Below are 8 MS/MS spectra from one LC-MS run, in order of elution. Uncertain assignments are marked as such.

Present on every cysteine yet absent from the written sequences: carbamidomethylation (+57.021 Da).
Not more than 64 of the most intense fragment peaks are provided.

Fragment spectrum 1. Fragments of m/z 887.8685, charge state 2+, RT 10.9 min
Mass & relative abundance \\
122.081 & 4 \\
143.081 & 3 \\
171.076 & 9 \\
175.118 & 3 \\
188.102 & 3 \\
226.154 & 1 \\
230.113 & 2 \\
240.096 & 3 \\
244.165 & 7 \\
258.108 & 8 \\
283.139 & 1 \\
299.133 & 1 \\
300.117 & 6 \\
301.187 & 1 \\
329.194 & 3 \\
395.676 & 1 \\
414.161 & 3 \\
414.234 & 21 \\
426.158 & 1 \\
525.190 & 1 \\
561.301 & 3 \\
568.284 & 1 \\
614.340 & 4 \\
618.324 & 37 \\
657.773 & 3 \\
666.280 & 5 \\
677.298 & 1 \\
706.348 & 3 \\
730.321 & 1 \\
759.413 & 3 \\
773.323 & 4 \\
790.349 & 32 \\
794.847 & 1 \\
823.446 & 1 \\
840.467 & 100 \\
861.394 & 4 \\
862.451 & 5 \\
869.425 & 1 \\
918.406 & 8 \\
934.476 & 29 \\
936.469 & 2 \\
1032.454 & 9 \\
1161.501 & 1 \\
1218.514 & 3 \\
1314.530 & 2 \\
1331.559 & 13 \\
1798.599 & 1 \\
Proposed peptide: GEP[Oxidation]GSP[Oxidation]GENGAP[Oxidation]GQM[Oxidation]GP[Oxidation]R - 0.75
Matched peaks: y1 at 175.118; internal P[Oxidation]GS-H2O at 240.096; internal P[Oxidation]GS at 258.108; internal P[Oxidation]GQ at 299.133; b3 at 300.117; internal P[Oxidation]GEN at 414.161; b5-H2O at 426.158; y13-NH3(2+) at 657.773; y13(2+) at 666.280; y6 at 677.298; y7-NH3 at 773.323; y7 at 790.349; y16(2+) at 794.847; y8 at 861.394; y9 at 918.406; y10 at 1032.454; y11 at 1161.501; y12 at 1218.514; y13-NH3 at 1314.530; y13 at 1331.559

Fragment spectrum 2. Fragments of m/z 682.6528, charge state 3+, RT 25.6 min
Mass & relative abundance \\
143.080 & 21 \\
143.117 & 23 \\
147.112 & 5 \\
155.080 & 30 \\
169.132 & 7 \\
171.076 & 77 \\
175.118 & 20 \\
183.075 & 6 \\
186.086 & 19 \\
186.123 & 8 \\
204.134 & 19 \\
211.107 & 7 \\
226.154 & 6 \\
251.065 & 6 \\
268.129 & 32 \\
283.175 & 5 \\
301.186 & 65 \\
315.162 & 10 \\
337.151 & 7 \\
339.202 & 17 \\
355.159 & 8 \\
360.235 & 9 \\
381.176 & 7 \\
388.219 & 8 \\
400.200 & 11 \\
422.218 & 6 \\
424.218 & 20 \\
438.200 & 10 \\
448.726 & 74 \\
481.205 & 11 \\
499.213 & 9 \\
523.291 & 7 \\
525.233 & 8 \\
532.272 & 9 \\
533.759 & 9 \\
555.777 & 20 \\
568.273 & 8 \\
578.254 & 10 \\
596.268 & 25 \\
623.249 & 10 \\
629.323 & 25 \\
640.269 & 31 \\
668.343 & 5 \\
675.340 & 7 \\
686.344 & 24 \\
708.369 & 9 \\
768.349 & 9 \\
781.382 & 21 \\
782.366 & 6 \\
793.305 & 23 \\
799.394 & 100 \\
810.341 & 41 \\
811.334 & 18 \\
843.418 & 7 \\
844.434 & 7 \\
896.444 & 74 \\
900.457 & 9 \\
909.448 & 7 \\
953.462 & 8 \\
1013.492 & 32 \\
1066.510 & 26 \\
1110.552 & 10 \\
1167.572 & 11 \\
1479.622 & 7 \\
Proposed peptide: GLP[Oxidation]GPP[Oxidation]GSNGNP[Oxidation]GPP[Oxidation]GPSGSPGK - 0.65
Matched peaks: internal P[Oxidation]G-CO at 143.080; a2 at 143.117; y1 at 147.112; internal GP at 155.080; internal P[Oxidation]G at 171.076; y2-H2O at 186.123; y2 at 204.134; internal PP[Oxidation] at 211.107; internal P[Oxidation]GP at 268.129; y3-H2O at 283.175; y3 at 301.186; y7(2+) at 315.162; internal PP[Oxidation]GS at 355.159; internal P[Oxidation]GPP[Oxidation] at 381.176; y4 at 388.219; y9(2+) at 400.200; internal P[Oxidation]GPP[Oxidation]G at 438.200; y10(2+) at 448.726; internal P[Oxidation]GPSGS at 499.213; y6 at 532.272; y12(2+) at 533.759; y7 at 629.323; y8-H2O at 668.343; y8 at 686.344; y9-H2O at 781.382; y9-NH3 at 782.366; y9 at 799.394; y10 at 896.444; y11 at 953.462; y12 at 1066.510

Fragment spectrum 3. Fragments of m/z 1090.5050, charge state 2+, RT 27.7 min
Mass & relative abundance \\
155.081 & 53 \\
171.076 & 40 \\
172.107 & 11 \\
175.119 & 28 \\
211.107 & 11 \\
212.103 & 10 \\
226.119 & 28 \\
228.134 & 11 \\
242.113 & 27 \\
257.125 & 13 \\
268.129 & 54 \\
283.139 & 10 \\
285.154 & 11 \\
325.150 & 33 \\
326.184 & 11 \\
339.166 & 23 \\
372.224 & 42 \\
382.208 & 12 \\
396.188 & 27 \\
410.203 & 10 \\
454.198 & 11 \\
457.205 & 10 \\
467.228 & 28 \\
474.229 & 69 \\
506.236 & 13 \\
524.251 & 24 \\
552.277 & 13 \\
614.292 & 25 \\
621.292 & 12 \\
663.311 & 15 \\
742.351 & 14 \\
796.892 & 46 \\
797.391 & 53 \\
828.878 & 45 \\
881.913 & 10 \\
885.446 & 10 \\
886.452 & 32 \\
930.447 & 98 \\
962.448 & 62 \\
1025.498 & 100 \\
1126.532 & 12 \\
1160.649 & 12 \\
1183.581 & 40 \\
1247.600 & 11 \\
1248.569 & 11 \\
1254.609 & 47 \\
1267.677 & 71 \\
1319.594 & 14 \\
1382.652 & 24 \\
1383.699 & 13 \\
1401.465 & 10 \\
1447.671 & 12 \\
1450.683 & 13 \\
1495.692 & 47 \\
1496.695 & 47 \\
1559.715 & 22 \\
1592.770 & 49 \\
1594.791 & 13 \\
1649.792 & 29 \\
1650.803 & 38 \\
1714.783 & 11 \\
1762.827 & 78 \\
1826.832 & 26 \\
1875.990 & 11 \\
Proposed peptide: GAAGPP[Oxidation]GPP[Oxidation]GAAGTP[Oxidation]GLQGM[Oxidation]P[Oxidation]GER - 0.40
Matched peaks: a3 at 172.107; y1 at 175.119; internal AGP at 226.119; internal P[Oxidation]GA at 242.113; b4 at 257.125; internal GPP[Oxidation] at 268.129; internal GPP[Oxidation]G at 325.150; internal AGPP[Oxidation] at 339.166; internal PP[Oxidation]GAA at 410.203; y4-NH3 at 457.205; b6 at 467.228; y4 at 474.229; b7-H2O at 506.236; b7 at 524.251; y6-CH4SO at 614.292; b8 at 621.292; y7-CH4SO at 742.351; y17-CH4SO(2+) at 796.892; y17-CH4SO(2+) M+1 at 797.391; y17(2+) at 828.878; y20-CH4SO(2+) at 930.447; y20(2+) at 962.448; y10-CH4SO at 1025.498; y13-CH4SO at 1254.609; b19 at 1559.715; y17-CH4SO at 1592.770; y18-CH4SO at 1649.792; y18-CH4SO M+1 at 1650.803; y19-CH4SO at 1762.827; y19 at 1826.832

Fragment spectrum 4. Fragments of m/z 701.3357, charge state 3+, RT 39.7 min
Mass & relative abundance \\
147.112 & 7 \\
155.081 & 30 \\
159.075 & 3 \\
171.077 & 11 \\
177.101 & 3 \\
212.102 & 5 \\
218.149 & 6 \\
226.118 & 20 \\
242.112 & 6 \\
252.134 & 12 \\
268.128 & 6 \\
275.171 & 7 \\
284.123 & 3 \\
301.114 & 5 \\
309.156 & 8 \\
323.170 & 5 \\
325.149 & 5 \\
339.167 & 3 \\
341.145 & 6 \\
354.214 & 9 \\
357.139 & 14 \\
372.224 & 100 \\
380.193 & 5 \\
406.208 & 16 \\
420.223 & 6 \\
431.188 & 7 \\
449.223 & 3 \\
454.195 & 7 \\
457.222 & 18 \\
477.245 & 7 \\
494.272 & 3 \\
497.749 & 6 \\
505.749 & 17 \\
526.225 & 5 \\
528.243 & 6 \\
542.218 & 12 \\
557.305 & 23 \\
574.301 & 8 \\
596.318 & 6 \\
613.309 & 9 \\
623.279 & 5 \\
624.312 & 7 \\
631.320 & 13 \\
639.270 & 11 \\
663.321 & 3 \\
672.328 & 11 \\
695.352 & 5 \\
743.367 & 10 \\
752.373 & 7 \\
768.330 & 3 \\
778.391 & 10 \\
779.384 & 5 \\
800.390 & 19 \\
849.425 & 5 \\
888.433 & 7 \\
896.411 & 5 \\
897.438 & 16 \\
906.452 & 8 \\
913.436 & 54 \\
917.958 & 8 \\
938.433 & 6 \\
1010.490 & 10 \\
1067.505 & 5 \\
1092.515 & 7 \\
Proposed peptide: GEPGPPGPAGFAGPP[Oxidation]GADGQPGAK - 0.75
Matched peaks: y1 at 147.112; internal PG at 155.081; a2 at 159.075; internal P[Oxidation]G at 171.077; y2 at 218.149; internal QP at 226.118; internal P[Oxidation]GA at 242.112; internal PGP at 252.134; internal GPP[Oxidation] at 268.128; y3 at 275.171; b3 at 284.123; internal DGQ at 301.114; internal GPPG at 309.156; internal PGPA at 323.170; internal GPP[Oxidation]G at 325.149; internal AGPP[Oxidation] at 339.167; b4 at 341.145; y4-H2O at 354.214; internal P[Oxidation]GAD at 357.139; y4 at 372.224; internal PGPAG at 380.193; internal PGPPG at 406.208; internal PPGPA at 420.223; internal PP[Oxidation]GAD at 454.195; y10(2+) at 457.222; internal PPGPAG at 477.245; y11(2+) at 505.749; internal P[Oxidation]GADGQ at 542.218; y6 at 557.305; y7 at 672.328; y8 at 743.367; y9 at 800.390; y10-NH3 at 896.411; y10 at 913.436; y11 at 1010.490; y12 at 1067.505; b13 at 1092.515

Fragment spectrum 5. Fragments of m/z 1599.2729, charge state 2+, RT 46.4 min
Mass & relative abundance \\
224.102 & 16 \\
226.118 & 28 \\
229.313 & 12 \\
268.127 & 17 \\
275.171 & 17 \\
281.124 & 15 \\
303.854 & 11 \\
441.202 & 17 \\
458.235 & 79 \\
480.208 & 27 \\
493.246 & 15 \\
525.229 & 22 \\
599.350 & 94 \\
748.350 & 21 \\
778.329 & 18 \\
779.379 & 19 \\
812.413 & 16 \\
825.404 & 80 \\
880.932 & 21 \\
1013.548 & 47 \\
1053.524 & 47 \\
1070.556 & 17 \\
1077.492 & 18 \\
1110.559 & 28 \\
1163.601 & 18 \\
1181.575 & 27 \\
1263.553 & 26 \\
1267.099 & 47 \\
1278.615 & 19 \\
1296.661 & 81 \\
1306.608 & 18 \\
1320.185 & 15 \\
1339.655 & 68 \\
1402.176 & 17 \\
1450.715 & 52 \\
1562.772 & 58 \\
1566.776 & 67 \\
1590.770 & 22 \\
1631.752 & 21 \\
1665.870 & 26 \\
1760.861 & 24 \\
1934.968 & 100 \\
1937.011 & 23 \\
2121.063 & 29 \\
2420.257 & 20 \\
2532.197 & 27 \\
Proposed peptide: GPSGPP[Oxidation]GPDGNKGEP[Oxidation]GVVGAVGTAGPSGPSGLPGER - 0.35
Matched peaks: b3-H2O at 224.102; internal AGP at 226.118; internal GPP[Oxidation] at 268.127; b4-H2O at 281.124; y4-NH3 at 441.202; y4 at 458.235; internal PP[Oxidation]GPD at 480.208; b9 at 778.329; y8 at 812.413; y11 at 1053.524; b12 at 1077.492; y12 at 1110.559; y13-H2O at 1163.601; y13 at 1181.575; b14 at 1263.553; y15 at 1339.655; y18 at 1566.776; parent-NH3(2+) at 1590.770; b18 at 1631.752; y19 at 1665.870; y22 at 1934.968; y24 at 2121.063; y27 at 2420.257

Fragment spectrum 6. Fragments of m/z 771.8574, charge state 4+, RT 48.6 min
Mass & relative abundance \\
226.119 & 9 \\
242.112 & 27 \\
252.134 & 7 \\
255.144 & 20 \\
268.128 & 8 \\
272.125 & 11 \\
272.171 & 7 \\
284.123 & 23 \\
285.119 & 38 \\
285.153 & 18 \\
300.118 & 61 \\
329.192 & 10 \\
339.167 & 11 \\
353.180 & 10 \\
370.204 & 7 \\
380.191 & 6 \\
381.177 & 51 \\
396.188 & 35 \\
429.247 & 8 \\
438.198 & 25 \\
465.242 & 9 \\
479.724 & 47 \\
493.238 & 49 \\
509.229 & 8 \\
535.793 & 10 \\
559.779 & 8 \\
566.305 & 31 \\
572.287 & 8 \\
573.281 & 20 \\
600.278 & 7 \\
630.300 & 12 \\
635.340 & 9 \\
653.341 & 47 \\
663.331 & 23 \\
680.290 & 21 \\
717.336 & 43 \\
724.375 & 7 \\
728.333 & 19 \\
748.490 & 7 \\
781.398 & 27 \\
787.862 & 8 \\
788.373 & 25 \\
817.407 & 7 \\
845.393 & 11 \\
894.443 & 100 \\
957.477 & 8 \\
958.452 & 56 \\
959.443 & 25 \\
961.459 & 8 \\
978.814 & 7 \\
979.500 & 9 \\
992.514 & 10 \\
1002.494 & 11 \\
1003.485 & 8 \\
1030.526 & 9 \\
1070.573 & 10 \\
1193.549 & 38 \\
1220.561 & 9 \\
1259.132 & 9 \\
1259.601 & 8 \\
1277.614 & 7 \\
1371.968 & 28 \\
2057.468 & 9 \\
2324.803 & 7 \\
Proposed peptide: GLP[Oxidation]GPPGAPGP[Oxidation]QGFQGPPGEP[Oxidation]GEP[Oxidation]GASGPM[Oxidation]GPR - 0.05; GLP[Oxidation]GPPGAPGP[Oxidation]QGFQGPP[Oxidation]GEPGEP[Oxidation]GASGPM[Oxidation]GPR - 0.05; GLP[Oxidation]GPPGAPGPQGFQGP[Oxidation]PGEP[Oxidation]GEP[Oxidation]GASGPM[Oxidation]GPR - 0.05; GLP[Oxidation]GPPGAPGPQGFQGP[Oxidation]P[Oxidation]GEPGEP[Oxidation]GASGPM[Oxidation]GPR - 0.05
The fragments leave the site open.
Matched peaks (top candidate): internal PGA at 226.119; internal P[Oxidation]GA at 242.112; internal GPP at 252.134; y2-NH3 at 255.144; internal P[Oxidation]GP at 268.128; y2 at 272.171; internal PGE at 284.123; internal GEP[Oxidation] at 300.118; y3 at 329.192; internal APGP[Oxidation] at 339.167; internal QGPP at 380.191; internal PPGE at 381.177; internal PGP[Oxidation]Q at 396.188; y10(2+) at 479.724; internal P[Oxidation]GPPGA at 493.238; y6-CH4SO at 566.305; y5 at 573.281; internal PGP[Oxidation]QGF at 600.278; y6 at 630.300; y7 at 717.336; y8-CH4SO at 724.375; y9-CH4SO at 781.398; y8 at 788.373; y9 at 845.393; y10-CH4SO at 894.443; y10 at 958.452; y13-CH4SO at 1193.549

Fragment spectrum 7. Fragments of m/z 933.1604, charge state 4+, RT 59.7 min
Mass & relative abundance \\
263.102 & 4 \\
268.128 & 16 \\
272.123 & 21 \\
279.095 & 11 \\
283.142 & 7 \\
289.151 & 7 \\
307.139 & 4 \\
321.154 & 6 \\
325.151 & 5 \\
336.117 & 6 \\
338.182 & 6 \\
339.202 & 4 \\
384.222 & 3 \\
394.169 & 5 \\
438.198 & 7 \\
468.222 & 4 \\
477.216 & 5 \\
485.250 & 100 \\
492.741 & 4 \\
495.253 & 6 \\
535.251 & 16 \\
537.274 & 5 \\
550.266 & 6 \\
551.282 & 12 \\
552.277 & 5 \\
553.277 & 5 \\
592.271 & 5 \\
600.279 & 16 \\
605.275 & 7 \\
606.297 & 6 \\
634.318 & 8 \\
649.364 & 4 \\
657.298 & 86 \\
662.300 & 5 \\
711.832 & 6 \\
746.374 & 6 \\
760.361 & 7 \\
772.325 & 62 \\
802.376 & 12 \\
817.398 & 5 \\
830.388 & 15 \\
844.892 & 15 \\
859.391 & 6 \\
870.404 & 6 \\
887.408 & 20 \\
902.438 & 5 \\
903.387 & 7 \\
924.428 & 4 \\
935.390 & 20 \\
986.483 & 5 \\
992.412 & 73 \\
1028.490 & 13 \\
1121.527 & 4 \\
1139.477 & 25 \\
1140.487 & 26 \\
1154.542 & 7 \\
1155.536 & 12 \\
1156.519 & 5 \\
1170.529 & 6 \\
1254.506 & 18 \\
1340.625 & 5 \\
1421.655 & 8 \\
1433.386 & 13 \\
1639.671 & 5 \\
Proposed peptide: GPQGHQGPAGPP[Oxidation]GPP[Oxidation]GP[Oxidation]PGP[Oxidation]PGVSGGGYDFGYDGDFYR - 0.20; GPQGHQGPAGPP[Oxidation]GP[Oxidation]PGPP[Oxidation]GP[Oxidation]PGVSGGGYDFGYDGDFYR - 0.20; GPQGHQGPAGPP[Oxidation]GP[Oxidation]PGP[Oxidation]PGPP[Oxidation]GVSGGGYDFGYDGDFYR - 0.20
The fragments leave the site open.
Matched peaks (top candidate): internal DF at 263.102; internal GPP[Oxidation] at 268.128; internal YD at 279.095; b3 at 283.142; y2-NH3 at 321.154; internal GPP[Oxidation]G at 325.151; internal GYD at 336.117; y2 at 338.182; internal P[Oxidation]GPP[Oxidation]G at 438.198; y3-NH3 at 468.222; b5 at 477.216; y3 at 485.250; internal PP[Oxidation]GPP[Oxidation]G at 535.251; y4 at 600.279; b6 at 605.275; y5 at 657.298; b7 at 662.300; y6 at 772.325; b9 at 830.388; b19(2+) at 844.892; b10 at 887.408; y7 at 935.390; y8 at 992.412; y9 at 1139.477; y9 M+1 at 1140.487; b13 at 1154.542; y10 at 1254.506; b16 at 1421.655

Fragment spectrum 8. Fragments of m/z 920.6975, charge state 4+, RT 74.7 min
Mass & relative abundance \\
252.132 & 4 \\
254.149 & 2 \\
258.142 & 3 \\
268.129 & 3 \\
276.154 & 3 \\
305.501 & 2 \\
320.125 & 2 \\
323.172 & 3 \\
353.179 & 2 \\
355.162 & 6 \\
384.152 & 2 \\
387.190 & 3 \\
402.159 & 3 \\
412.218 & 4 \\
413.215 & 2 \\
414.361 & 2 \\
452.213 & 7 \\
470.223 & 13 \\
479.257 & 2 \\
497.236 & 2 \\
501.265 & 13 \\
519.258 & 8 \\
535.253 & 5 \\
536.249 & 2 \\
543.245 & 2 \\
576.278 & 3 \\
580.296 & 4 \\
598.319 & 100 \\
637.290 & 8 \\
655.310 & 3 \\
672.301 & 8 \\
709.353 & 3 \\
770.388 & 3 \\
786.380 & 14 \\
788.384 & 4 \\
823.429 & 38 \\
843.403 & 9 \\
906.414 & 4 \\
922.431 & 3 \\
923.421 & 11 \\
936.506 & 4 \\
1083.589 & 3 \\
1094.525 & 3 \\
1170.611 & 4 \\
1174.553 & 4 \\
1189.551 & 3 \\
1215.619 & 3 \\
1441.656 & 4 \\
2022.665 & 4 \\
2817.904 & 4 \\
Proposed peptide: unassigned

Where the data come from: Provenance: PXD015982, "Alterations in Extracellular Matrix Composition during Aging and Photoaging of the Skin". Sample organism: Homo sapiens. The study examines how intrinsic aging and photoaging change the proteomic composition of the human dermal extracellular matrix. Skin from six donors in two groups (likely young and aged) was sampled at the hip, the inner arm (sun-protected) and the forearm (sun-exposed). Each sample was split into sequential cellular, soluble ECM and insoluble ECM fractions, which were analysed separately. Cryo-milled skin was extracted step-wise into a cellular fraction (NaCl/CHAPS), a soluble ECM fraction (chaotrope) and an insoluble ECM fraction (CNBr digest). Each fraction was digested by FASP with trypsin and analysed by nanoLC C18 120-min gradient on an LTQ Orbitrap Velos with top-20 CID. Sample conditions: material: skin, forearm (sun-exposed); extract: insoluble ECM fraction (CNBr digest). Digested with trypsin. For these measurements the instrument was LTQ Orbitrap Velos and fragmentation was done by HCD.